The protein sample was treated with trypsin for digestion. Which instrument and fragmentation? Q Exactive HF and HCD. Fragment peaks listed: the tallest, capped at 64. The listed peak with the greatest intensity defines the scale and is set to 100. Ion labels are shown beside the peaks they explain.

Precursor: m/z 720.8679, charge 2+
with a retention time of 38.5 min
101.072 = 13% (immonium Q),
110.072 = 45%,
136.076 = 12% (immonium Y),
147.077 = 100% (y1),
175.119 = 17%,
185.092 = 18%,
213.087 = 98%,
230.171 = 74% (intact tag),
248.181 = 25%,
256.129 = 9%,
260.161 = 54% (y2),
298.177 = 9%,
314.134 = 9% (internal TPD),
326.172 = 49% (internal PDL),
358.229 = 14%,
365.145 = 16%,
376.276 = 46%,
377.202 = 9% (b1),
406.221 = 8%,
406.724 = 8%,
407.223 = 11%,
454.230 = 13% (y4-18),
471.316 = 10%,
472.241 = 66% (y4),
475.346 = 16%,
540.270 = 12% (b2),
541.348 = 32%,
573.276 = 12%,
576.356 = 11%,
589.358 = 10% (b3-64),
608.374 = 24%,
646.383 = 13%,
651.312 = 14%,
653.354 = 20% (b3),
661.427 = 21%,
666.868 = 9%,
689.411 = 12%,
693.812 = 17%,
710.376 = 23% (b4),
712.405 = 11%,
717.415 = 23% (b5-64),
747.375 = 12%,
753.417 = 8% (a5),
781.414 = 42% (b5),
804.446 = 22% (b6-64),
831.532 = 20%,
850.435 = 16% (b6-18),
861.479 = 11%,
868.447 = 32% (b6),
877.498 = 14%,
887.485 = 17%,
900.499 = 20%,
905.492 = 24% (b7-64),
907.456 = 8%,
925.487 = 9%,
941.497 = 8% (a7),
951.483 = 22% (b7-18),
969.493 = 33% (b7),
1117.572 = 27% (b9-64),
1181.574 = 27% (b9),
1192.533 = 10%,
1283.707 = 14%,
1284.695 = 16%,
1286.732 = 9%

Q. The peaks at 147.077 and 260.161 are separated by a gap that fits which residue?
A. The distance between the peaks is 113.084, which fits the residue mass of leucine or isoleucine (L/I), 113.084.

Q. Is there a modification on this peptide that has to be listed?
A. Yes. Reportable: a TMT 6/10/11-plex tag on the N-terminus and oxidation on M1.

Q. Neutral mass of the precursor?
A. 1439.721 Da, the result of (m/z minus 1.00728) times 2.

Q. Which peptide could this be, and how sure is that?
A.
1) (tmt)-M(ox)YLGASTPDLQ - 99%

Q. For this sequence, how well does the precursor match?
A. The computed m/z is 720.8657; the error is therefore +3.0 ppm.

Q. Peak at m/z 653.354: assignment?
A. That's b3 at m/z 653.354, in other words the first 3 residues (MYL), charge 1+.

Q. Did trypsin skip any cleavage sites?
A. None present.